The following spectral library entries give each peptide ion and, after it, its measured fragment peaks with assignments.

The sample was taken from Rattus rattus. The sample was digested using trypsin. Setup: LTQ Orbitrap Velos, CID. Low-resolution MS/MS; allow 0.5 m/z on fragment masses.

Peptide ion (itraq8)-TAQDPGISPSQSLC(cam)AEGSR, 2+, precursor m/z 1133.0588
362.34:2
388.31:7
406.44:3 b(1)
459.42:3 b(2)-18
477.37:4 b(2)
519.31:1 y(5)
587.33:3
604.55:2
605.47:8 b(3)
606.55:2 b(3) M+1
679.37:2 y(6)
680.46:1
702.42:10 b(4)-18
703.52:5
704.36:1
719.72:7
720.46:81 b(4)
721.50:18 b(4) M+1
792.56:2
874.61:4 b(6)
875.69:2 b(6) M+1
879.55:3 y(8)
959.67:3 a(7)
960.55:3
987.66:9 b(7)
988.74:3 b(7) M+1
1007.58:2
1048.23:6
1056.75:2 b(8)-18
1062.19:2
1074.64:5 b(8)
1075.59:3 b(8) M+1
1080.08:14
1087.95:2
1097.58:1
1101.25:2
1191.63:15 y(11)
1192.59:11 y(11) M+1
1261.82:1
1278.60:17 y(12)
1279.62:13 y(12) M+1
1280.69:2
1391.73:2 y(13)
1392.78:2 y(13) M+1
1448.70:2 y(14)
1449.73:3
1527.71:4 y(15)-18
1528.80:7 y(15)-17
1529.87:4 y(15)-17 M+1
1545.74:100 y(15)
1546.73:97 y(15) M+1
1547.74:21
1643.62:3
1660.91:2 y(16)
1661.74:4
1772.89:2
1789.87:2
1859.99:2
1861.01:4
1946.57:1
1947.70:2
1960.64:4
1961.74:8
1962.97:2
Reliability: confident

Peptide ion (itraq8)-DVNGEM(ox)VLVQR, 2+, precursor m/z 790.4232
402.34:1 y(3)
419.36:1
420.31:14 b(1)
421.34:1 b(1) M+1
515.33:1
519.37:4 b(2)
614.28:1
632.45:1
633.47:2
690.47:1
691.70:1
697.37:2
737.80:1
749.29:2
750.14:8
758.65:100
759.57:2
760.58:1
762.50:3
819.49:2 b(5)
883.61:1
948.60:1
997.60:4
998.68:2
1061.57:3 y(9)
1062.58:2 y(9) M+1
1065.68:1
1096.67:7
1097.66:4
1114.72:1
1160.67:5
1161.65:2
1178.74:1
1211.64:6
1212.65:3
1213.65:1
1275.66:5
1276.63:2
1297.73:1
1361.54:1
Reliability: confident

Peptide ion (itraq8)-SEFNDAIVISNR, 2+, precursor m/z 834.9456
374.42:11
376.26:15 y(3)
392.28:10 b(1)
489.31:17 y(4)
503.33:7 b(2)-18
521.28:19 b(2)
588.35:28 y(5)
589.39:5 y(5) M+1
640.45:6 a(3)
668.41:10 b(3)
701.54:13 y(6)
754.50:7
755.56:7
772.58:100 y(7)
773.56:29 y(7) M+1
781.55:8
782.45:18 b(4)
799.62:5
861.85:14
879.49:7 b(5)-18
887.58:14 y(8)
888.60:5 y(8) M+1
896.56:6
897.51:79 b(5)
898.49:23 b(5) M+1
919.24:4
958.84:5
967.74:19
968.59:32 b(6)
969.50:7 b(6) M+1
1001.61:22 y(9)
1002.54:7 y(9) M+1
1063.50:4 b(7)-18
1081.60:28 b(7)
1082.65:10 b(7) M+1
1148.63:36 y(10)
1149.66:23 y(10) M+1
1162.78:5 b(8)-18
1180.64:23 b(8)
1181.62:11 b(8) M+1
1260.61:5 y(11)-17
1277.65:23 y(11)
1278.66:16 y(11) M+1
1293.65:15 b(9)
1294.66:8 b(9) M+1
1346.70:9
1347.66:12
1348.65:5
1364.67:95
1365.68:65
1448.68:4
1450.67:14
1451.65:10
1504.77:5
1506.71:5
1507.80:4
1508.74:7
1509.71:6
1522.75:5
1523.82:5
1524.75:7
1525.74:7
1526.76:7
1528.80:5
Reliability: confident

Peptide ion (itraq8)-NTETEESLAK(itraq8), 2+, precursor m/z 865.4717
419.33:23 b(1)
431.23:10
451.34:33 y(1)
520.32:8 b(2)
522.38:10 y(2)
530.23:7
621.40:8 a(3)
631.39:7 b(3)-18
635.59:14 y(3)
636.69:7 y(3) M+1
648.90:7
649.51:33 b(3)
678.39:7
722.62:22 y(4)
724.21:8
725.25:7
733.48:12 b(4)-17
749.56:7
750.49:16 b(4)
767.15:9
777.52:9
787.50:6
795.19:6
799.67:8
804.66:7
826.08:11
833.69:12 y(5)-18
879.61:29 b(5)
880.75:11 b(5) M+1
980.63:18 y(6)
981.70:10 y(6) M+1
990.61:7 b(6)-18
1008.66:28 b(6)
1009.65:14 b(6) M+1
1077.69:21 b(7)-18
1078.58:12
1081.77:29 y(7)
1095.63:29 b(7)
1096.54:7 b(7) M+1
1121.59:7
1190.61:11 b(8)-18
1191.75:7
1207.68:7
1208.69:25 b(8)
1210.69:11 y(8)
1261.65:11 b(9)-18
1262.73:11
1278.83:9
1279.73:26 b(9)
1280.72:18 b(9) M+1
1297.75:15
1311.66:25 y(9)
1407.82:16
1408.94:19
1424.72:12
1425.71:100
1426.76:60
1507.50:9
1509.77:24
1511.82:29
1512.78:18
1583.85:6
1587.81:7
1591.21:7
Reliability: confident